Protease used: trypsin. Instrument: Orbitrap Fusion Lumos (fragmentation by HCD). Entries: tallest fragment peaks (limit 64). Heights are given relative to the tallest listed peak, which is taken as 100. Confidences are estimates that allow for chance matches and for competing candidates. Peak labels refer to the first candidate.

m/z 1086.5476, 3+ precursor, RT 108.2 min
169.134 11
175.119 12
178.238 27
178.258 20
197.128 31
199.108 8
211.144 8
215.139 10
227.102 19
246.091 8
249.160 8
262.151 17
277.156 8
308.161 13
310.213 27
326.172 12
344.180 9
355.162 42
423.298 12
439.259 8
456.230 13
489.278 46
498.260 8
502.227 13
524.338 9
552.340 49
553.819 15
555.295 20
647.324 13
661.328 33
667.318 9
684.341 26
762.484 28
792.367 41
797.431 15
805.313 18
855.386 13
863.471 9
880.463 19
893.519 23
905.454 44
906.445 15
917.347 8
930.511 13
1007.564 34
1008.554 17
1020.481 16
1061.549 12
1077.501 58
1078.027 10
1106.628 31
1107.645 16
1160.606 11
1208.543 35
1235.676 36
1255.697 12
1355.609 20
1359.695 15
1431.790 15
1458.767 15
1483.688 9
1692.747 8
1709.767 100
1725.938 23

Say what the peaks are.
175.119: y1+, 262.151: y2+, 489.278: y4+, 661.328: y6+, 792.367: y7+, 905.454: y8+, 1020.481: y9+, 1077.501: y10+, 1208.543: y11+, 1355.609: y12+, 1709.767: y15+, 855.386: y15++, 197.128: b2+, 310.213: b3+, 423.298: b4+, 552.340: b5+, 762.484: b7+, 893.519: b8+, 1007.564: b9+, 1106.628: b10+, 1235.676: b11+, 502.227: y9-NH3++, 1692.747: y15-NH3+, 1431.790: b13-H2O+, 169.134: a2+, 199.108: internal EP-CO, 211.144: internal PI, 215.139: internal IT, 227.102: internal EP, 246.091: internal MN, 308.161: internal VPE-H2O, 326.172: internal VPE, 344.180: internal EIT, 355.162: internal PEQ, 456.230: internal PIMN, 555.295: internal PIMNV, 684.341: internal PIMNVE

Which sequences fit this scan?
PVLLEPIMNVEITVPEQFMGDIMGDLNSR - 0.99

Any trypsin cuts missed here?
Missed sites: 0.

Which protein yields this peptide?
Elongation factor G (Moth_1142, Q2RJD3), residues 582 to 610; number of other genes with the same peptide: 1.